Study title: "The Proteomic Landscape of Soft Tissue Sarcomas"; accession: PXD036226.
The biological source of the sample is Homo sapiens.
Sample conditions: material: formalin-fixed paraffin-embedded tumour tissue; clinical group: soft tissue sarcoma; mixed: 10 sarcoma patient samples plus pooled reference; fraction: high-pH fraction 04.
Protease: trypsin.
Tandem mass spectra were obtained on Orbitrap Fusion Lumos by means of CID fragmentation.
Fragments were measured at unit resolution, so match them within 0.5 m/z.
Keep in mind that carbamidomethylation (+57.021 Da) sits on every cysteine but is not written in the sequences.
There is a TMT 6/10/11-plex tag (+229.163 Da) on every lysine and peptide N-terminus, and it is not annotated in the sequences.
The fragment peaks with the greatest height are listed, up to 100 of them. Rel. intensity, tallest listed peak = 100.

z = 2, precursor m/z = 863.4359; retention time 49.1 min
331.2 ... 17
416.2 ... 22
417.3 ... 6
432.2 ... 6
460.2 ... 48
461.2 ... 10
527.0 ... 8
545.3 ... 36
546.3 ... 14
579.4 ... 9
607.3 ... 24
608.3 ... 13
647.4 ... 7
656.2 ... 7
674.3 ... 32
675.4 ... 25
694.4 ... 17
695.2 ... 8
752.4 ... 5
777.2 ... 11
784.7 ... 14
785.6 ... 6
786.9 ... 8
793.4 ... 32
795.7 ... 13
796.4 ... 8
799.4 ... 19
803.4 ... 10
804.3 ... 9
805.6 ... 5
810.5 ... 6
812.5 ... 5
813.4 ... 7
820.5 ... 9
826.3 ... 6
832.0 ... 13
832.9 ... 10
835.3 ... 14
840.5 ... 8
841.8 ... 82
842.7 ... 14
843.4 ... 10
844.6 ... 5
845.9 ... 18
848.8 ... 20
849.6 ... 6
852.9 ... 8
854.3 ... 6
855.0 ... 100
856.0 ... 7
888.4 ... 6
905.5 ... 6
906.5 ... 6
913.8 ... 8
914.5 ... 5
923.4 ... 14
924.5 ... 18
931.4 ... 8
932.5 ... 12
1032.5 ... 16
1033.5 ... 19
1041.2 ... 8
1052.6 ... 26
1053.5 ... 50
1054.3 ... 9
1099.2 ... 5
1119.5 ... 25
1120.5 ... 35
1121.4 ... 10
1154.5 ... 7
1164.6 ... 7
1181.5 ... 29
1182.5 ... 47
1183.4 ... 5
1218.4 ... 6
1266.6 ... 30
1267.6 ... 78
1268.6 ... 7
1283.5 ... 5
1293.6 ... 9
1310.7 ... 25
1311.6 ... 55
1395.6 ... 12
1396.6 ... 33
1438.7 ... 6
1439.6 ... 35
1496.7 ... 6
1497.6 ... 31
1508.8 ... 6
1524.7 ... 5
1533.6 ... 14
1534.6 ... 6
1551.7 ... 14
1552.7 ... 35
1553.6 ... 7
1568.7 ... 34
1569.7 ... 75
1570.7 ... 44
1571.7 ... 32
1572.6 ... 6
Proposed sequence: TEFSTQEEEQLR (high, 99%)
Modifications: only the fixed ones
Calculated monoisotopic mass: 1724.8420 Da
Precursor error: +8.8 ppm
Source protein: Phytanoyl-CoA dioxygenase domain-containing protein 1 (PHYHD1, Q5SRE7)
Position in protein: 51-62
Organism: Homo sapiens
Neutral mass: 1724.857 Da
Residues whose order the peaks leave open: none
Fragment ions:
* 331.2 = b1
* 416.2 = y3
* 417.3 = y3 iso1
* 432.2 = a2
* 460.2 = b2
* 461.2 = b2 iso1
* 545.3 = y4
* 546.3 = y4 iso1
* 579.4 = a3
* 607.3 = b3
* 656.2 = y5-H2O
* 674.3 = y5
* 694.4 = b4
* 695.2 = b4 iso1
* 803.4 = y6
* 905.5 = b6-H2O
* 923.4 = b6
* 931.4 = y7
* 1032.5 = y8
* 1052.6 = b7
* 1119.5 = y9
* 1164.6 = b8-NH3
* 1181.5 = b8
* 1266.6 = y10
* 1293.6 = b9-NH3
* 1310.7 = b9
* 1395.6 = y11
* 1438.7 = b10
* 1551.7 = b11